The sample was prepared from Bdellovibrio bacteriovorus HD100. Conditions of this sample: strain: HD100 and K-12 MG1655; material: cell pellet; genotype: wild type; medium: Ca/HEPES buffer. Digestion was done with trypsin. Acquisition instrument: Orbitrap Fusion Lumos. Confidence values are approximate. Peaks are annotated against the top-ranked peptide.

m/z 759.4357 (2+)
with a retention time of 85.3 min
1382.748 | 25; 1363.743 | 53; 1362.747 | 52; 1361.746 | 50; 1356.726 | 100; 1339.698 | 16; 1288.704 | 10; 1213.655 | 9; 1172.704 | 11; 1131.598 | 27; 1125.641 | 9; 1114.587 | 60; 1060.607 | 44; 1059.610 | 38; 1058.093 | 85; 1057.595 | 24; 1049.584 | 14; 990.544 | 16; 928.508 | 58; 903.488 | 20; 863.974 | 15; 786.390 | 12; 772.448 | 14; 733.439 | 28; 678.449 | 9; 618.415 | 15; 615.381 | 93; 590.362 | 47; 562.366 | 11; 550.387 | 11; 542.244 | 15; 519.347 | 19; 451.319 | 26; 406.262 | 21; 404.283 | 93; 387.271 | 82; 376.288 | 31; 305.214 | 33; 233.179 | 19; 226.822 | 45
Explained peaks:
  305.214 cleaved tag
  376.288 a1
  387.271 y3
  404.283 b1
  542.244 int(PTDLD)
  562.366 a2
  590.362 b2
  615.381 y5
  903.488 b5
  928.508 y8
  1114.587 y9
  1131.598 b7
Sequence: (tmtpro)-VWPTDLDVLR (0.90)
PTMs: a TMTpro tag on the N-terminus
Elemental formula: C64[13C]7H113N15[15N]2O19
Calculated monoisotopic mass: 1516.8574 Da
Matched intensity: 42%
Backbone bonds with an ion: 4 of 9
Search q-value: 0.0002
Protein match: Thioesterase (Bd0666, Q6MQ21)
Taxon: Bdellovibrio bacteriovorus
Order not fixed by the main ion series: P3-D5, L6-D7, V8-R10